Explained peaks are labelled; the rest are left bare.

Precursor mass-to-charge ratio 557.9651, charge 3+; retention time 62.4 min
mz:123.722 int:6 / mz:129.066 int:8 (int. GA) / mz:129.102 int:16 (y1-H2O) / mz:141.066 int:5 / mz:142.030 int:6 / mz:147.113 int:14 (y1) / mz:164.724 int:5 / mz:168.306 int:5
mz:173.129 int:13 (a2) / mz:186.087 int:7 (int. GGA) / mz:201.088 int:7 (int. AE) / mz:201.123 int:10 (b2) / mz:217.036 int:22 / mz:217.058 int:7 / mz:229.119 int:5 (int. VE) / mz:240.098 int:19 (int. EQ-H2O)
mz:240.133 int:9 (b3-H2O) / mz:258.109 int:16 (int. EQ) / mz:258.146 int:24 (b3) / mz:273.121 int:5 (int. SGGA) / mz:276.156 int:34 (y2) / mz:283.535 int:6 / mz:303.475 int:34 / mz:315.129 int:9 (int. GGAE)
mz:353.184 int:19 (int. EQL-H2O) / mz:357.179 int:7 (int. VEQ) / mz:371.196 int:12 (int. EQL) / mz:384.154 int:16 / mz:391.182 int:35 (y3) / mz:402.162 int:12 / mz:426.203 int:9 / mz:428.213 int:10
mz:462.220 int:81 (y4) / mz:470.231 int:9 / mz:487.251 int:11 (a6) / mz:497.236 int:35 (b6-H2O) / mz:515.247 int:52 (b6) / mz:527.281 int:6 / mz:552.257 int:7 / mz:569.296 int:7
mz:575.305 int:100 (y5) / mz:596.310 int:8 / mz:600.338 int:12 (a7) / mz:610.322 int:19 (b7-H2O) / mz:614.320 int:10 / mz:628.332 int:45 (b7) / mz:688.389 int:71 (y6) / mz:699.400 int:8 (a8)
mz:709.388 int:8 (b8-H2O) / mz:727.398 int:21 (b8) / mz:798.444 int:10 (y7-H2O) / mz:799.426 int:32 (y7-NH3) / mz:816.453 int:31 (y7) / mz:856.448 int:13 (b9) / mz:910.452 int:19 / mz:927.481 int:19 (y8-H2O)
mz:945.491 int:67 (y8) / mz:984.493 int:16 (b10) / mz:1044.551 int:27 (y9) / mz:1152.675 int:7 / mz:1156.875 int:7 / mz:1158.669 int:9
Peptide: LSGGAELVEQLLAN[Deamidated]EK
Confidence: high
Molecular formula: C72H122N18O27
Monoisotopic mass: 1670.8727 Da
Error: +0.5 ppm
Backbone bonds with an ion: 12 of 15
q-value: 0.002
Protein's organism: Drosophila melanogaster

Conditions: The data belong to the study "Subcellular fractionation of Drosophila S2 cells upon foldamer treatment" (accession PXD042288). The sample was sourced from Drosophila melanogaster. Sample details: material: cultured cells; medium: Schneider's Drosophila medium; time: 48 h. The enzyme used for digestion was trypsin. Fragment spectra were generated by HCD and measured on Q Exactive HF.